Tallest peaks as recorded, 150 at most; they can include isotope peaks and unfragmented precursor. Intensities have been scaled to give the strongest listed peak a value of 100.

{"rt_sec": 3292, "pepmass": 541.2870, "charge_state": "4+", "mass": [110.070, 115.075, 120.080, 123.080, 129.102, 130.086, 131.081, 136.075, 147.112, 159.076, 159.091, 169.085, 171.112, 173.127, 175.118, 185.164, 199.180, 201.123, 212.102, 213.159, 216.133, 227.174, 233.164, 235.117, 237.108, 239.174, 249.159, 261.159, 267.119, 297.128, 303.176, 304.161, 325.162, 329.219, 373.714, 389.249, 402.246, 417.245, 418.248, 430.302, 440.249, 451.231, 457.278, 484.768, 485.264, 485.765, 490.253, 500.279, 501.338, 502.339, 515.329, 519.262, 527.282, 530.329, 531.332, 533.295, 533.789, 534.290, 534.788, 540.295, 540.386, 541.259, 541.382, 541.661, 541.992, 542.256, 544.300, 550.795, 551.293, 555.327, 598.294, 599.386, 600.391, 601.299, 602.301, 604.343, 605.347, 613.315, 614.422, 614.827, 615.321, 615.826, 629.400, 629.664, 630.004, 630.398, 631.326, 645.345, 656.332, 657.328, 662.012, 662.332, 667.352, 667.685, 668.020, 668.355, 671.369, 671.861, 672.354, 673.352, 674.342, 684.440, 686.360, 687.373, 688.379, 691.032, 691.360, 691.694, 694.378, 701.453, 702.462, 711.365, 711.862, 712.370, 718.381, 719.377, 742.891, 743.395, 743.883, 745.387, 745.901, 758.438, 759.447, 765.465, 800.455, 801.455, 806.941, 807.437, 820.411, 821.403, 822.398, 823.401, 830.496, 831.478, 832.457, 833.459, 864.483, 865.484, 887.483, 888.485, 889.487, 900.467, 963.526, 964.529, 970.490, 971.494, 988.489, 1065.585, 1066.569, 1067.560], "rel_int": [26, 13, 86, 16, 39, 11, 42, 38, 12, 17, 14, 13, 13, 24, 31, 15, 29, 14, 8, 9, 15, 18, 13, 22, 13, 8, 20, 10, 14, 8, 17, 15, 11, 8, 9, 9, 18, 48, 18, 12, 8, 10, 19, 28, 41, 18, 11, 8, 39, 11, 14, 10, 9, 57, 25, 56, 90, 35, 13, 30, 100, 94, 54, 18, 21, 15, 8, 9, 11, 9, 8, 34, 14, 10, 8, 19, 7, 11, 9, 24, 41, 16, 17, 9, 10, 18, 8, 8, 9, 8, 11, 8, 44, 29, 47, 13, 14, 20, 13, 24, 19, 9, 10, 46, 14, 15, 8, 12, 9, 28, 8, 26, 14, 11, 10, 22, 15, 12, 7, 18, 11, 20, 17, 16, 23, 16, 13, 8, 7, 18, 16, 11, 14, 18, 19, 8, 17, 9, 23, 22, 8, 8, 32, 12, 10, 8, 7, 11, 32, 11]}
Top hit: SKLSQEFLYPHLN(deam)FPNVK
Certainty: 75%
Other candidates: SKLSQ(deam)EFLYPHLNFPNVK 20%
Marked peaks for the first candidate: 110.070 Imm-H, 120.080 Imm-F, 129.102 y(1)-18, 130.086 y(1)-17, 136.075 Imm-Y, 147.112 y(1), 216.133 b(2), 329.219 b(3), 440.249 y(4)-17, 457.278 y(4), 485.264 y(8)^2+, 485.765 y(8)^2+ 13C, 527.282 b(5)-17, 533.789 y(9)^2+, 534.290 y(9)^2+ 13C, 534.788 y(9)^2+ 13C2, 544.300 b(5), 604.343 y(5), 605.347 y(5) 13C, 615.321 y(10)^2+, 615.826 y(10)^2+ 13C, 656.332 b(6)-17, 671.861 y(11)^2+, 673.352 b(6), 719.377 y(6), 745.387 y(12)^2+, 820.411 b(7), 832.457 y(7), 833.459 y(7) 13C, 1066.569 y(9)

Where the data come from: The sample was sourced from Saccharomyces cerevisiae. Conditions of this sample: material: purified SWI/SNF complex bound to nucleosomes; treatment: BS3 crosslinking; dose: 115 uM BS3; time: 2 h crosslinking. Protease: trypsin. The instrument in this experiment was LTQ Orbitrap Elite; ions were fragmented by HCD.